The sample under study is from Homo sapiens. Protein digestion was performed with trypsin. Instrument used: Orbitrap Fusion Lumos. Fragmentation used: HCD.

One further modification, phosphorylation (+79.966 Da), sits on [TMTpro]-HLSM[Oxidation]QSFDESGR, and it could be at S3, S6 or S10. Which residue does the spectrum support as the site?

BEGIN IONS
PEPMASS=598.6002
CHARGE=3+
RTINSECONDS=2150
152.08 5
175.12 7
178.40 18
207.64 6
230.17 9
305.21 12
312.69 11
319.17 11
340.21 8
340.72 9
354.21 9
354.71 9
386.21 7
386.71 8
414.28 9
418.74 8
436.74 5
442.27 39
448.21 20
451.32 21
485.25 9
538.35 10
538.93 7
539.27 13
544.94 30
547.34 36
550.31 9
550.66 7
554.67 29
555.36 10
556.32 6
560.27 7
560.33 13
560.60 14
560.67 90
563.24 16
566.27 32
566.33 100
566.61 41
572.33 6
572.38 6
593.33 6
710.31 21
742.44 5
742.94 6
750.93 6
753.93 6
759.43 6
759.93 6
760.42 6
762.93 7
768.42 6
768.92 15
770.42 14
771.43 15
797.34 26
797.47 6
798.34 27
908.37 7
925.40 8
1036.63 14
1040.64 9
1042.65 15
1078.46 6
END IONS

S3 fits y_7 at 797.34 and y_8 at 925.40; the alternative, S6, fails to. The assignment to S3 agrees with y_4 at 448.21, y_6 at 710.31 and y_7 at 797.34, while the assignment to S10 does not. The modification is located at S3, i.e. [TMTpro]-HLS[Phospho]M[Oxidation]QSFDESGR.

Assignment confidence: very high, 99%
Annotated peaks: 175.12 [y_1], 305.21 [tag ion], 312.69 [b_3-H3PO4^2], 319.17 [y_3], 386.21 [b_4-H3PO4^2], 414.28 [a_1], 442.27 [b_1], 448.21 [y_4], 555.36 [b_2], 563.24 [y_5], 710.31 [y_6], 797.34 [y_7], 798.34 [y_7 iso1], 908.37 [y_8-NH3], 925.40 [y_8]